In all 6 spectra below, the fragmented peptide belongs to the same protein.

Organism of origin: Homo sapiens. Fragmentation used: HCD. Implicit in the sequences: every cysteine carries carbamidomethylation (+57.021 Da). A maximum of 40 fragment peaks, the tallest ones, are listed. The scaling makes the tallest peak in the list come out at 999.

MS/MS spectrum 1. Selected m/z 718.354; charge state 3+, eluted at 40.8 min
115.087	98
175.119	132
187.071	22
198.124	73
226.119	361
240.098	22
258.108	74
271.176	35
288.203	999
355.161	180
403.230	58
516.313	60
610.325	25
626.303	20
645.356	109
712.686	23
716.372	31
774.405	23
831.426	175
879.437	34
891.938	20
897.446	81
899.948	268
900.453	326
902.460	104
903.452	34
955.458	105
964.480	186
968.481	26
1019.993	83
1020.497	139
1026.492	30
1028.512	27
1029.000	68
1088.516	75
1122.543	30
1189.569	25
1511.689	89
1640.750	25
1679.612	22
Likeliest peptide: PQEPNRLETGEAGEELDLR (prob. 99%)
Labelled peaks: 175.12 -> y1 | 288.20 -> y2 | 403.23 -> y3 | 516.31 -> y4 | 645.36 -> y5 | 774.41 -> y6 | 831.43 -> y7 | 902.46 -> y8 | 1088.52 -> y10 | 1189.57 -> y11 | 899.95 -> y16 2+ | 1028.51 -> y18 2+ | 226.12 -> b2 | 355.16 -> b3 | 964.48 -> b8 | 1122.54 -> b10 | 626.30 -> b11 2+ | 271.18 -> y2-NH3 | 955.46 -> y17-H2O 2+ | 1019.99 -> y18-NH3 2+ | 198.12 -> a2 | 712.69 -> prec-NH3 3+ | 187.07 -> int(GE) | 240.10 -> int(QE-H2O) | 258.11 -> int(QE) | 900.45 -> y16 2+ isotope | 1020.50 -> y18-NH3 2+ isotope

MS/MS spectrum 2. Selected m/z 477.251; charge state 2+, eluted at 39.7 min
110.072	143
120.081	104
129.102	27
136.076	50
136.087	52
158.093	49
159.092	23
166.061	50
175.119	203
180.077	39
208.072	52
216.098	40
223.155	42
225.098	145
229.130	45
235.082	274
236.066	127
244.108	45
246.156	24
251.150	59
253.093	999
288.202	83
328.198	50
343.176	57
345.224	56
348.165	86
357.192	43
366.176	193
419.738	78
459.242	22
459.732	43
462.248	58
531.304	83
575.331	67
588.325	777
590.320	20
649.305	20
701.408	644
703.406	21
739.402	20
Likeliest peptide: DHLGWVAR (prob. 99%)
Labelled peaks: 175.12 -> y1 | 246.16 -> y2 | 345.22 -> y3 | 531.30 -> y4 | 588.33 -> y5 | 701.41 -> y6 | 419.74 -> y7 2+ | 253.09 -> b2 | 366.18 -> b3 | 158.09 -> y1-NH3 | 229.13 -> y2-NH3 | 328.20 -> y3-NH3 | 235.08 -> b2-H2O | 348.17 -> b3-H2O | 225.10 -> a2 | 223.16 -> int(HL-CO) | 244.11 -> int(GW) | 251.15 -> int(HL) | 343.18 -> int(GWV) | 357.19 -> int(LGW) | 110.07 -> imm. H | 159.09 -> imm. W

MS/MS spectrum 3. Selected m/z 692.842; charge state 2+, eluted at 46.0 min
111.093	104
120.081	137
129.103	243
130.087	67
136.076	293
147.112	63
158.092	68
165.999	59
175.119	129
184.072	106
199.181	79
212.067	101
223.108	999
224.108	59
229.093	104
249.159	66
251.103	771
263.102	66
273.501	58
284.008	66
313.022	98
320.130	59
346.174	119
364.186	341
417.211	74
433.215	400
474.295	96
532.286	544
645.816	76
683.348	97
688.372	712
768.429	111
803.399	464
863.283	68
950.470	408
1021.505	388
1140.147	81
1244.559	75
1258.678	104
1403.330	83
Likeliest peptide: SYIAFDGVVGSGGR (prob. 90%)
Labelled peaks: 175.12 -> y1 | 433.22 -> y5 | 532.29 -> y6 | 688.37 -> y8 | 803.40 -> y9 | 950.47 -> y10 | 1021.51 -> y11 | 251.10 -> b2 | 364.19 -> b3 | 158.09 -> y1-NH3 | 346.17 -> b3-H2O | 417.21 -> b4-H2O | 223.11 -> a2 | 263.10 -> int(FD) | 120.08 -> imm. F | 136.08 -> imm. Y

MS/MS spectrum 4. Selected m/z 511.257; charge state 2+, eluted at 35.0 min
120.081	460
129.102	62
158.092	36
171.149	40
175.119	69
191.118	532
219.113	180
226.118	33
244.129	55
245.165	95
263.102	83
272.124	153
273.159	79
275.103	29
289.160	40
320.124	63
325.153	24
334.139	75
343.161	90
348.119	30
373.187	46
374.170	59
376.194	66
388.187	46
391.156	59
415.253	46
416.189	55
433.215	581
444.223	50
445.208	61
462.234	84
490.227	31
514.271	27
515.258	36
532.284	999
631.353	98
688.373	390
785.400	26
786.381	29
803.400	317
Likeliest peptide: AFDGVVGSGGR (prob. 99%)
Labelled peaks: 175.12 -> y1 | 289.16 -> y3 | 376.19 -> y4 | 433.22 -> y5 | 532.28 -> y6 | 631.35 -> y7 | 688.37 -> y8 | 803.40 -> y9 | 219.11 -> b2 | 334.14 -> b3 | 490.23 -> b5 | 158.09 -> y1-NH3 | 416.19 -> y5-NH3 | 514.27 -> y6-H2O | 515.26 -> y6-NH3 | 786.38 -> y9-NH3 | 191.12 -> a2 | 462.23 -> a5 | 226.12 -> int(VGS-H2O) | 244.13 -> int(VGS) | 263.10 -> int(FD) | 272.12 -> int(DGV) | 320.12 -> int(FDG) | 120.08 -> imm. F

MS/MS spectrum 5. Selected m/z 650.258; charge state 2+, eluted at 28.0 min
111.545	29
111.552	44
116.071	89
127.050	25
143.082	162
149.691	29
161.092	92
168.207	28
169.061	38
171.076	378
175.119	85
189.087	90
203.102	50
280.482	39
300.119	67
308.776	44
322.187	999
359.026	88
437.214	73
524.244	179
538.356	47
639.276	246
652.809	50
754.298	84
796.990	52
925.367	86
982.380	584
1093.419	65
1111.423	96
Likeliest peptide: STEGGNDDSDFR (prob. 99%)
Labelled peaks: 175.12 -> y1 | 322.19 -> y2 | 437.21 -> y3 | 524.24 -> y4 | 639.28 -> y5 | 754.30 -> y6 | 925.37 -> y8 | 982.38 -> y9 | 1111.42 -> y10 | 189.09 -> b2 | 1093.42 -> y10-H2O | 171.08 -> b2-H2O | 300.12 -> b3-H2O | 161.09 -> a2

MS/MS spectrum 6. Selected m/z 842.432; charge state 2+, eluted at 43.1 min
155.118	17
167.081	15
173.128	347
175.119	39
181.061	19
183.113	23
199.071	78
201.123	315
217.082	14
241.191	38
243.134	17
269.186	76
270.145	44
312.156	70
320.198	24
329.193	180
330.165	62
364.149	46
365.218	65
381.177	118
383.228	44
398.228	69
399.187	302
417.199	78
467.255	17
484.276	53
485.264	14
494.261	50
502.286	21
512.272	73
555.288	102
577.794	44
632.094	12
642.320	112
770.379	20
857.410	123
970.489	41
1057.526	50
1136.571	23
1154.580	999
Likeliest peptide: SLESIPSLSQSPEPGR (prob. 99%)
Labelled peaks: 175.12 -> y1 | 329.19 -> y3 | 555.29 -> y5 | 642.32 -> y6 | 770.38 -> y7 | 857.41 -> y8 | 970.49 -> y9 | 1057.53 -> y10 | 1154.58 -> y11 | 577.79 -> y11 2+ | 201.12 -> b2 | 330.17 -> b3 | 417.20 -> b4 | 1136.57 -> y11-H2O | 183.11 -> b2-H2O | 312.16 -> b3-H2O | 399.19 -> b4-H2O | 512.27 -> b5-H2O | 173.13 -> a2 | 199.07 -> int(ES-H2O) | 217.08 -> int(ES) | 243.13 -> int(LE) | 381.18 -> int(PEPG)

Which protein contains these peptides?
Reticulon-2 (RTN2, O75298).

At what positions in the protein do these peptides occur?
STEGGNDDSDFR (24-35), SYIAFDGVVGSGGR (65-78), AFDGVVGSGGR (68-78), SLESIPSLSQSPEPGR (108-123), DHLGWVAR (145-152), PQEPNRLETGEAGEELDLR (173-191).

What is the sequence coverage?
69 of the 545 residues, or 13%.